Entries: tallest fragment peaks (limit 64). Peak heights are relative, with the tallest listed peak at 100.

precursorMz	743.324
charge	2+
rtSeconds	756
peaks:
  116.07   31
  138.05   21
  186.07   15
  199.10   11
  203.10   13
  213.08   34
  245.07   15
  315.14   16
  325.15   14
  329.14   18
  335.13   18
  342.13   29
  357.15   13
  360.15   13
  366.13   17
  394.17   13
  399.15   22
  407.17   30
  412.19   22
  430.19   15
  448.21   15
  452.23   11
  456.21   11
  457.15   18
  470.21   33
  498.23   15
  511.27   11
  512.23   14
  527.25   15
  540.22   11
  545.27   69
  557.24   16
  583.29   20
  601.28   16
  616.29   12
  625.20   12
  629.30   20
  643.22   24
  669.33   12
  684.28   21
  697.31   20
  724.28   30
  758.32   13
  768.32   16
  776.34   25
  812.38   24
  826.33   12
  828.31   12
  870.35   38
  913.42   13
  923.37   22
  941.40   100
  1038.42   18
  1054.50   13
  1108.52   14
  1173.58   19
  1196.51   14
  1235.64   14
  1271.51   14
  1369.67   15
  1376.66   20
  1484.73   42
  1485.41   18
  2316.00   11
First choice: EDPDEGVAGAPTGSSP [99%]
Chemical formula: C60H92N16O28; Intensity explained: 41%; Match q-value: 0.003; Source protein: Interleukin-2 receptor subunit beta (IL2RB, P14784)
Peaks accounted for: y1+ 116.07 | y2+ 203.10 | y5+ 448.21 | y6+ 545.27 | y7+ 616.29 | b2+ 245.07 | b3+ 342.13 | b4+ 457.15 | b6+ 643.22 | b9+ 870.35 | b10+ 941.40 | b11+ 1038.42 | b13+ 1196.51 | y4-H2O+ 329.14 | y5-H2O+ 430.19 | y6-H2O+ 527.25 | b6-H2O+ 625.20 | b7-H2O+ 724.28 | b10-H2O+ 923.37 | int(PDEG) 399.15

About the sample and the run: In terms of species, the sample is from Homo sapiens. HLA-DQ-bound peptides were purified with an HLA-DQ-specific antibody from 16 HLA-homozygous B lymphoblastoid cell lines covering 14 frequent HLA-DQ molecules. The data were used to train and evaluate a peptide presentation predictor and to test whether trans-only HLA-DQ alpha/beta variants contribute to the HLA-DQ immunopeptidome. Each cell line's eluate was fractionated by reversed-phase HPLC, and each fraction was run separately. Conditions of this sample: run type: fraction series; strain: IHW09075; material: HLA-homozygous B lymphoblastoid cells; medium: RPMI with 15% fetal bovine serum and sodium pyruvate; extract: HLA-DQ-bound peptides (SPVL3 antibody affinity eluate); fraction: RP-HPLC fraction 16. Digestion protocol: none (no protease). Analysis was carried out on TripleTOF 5600.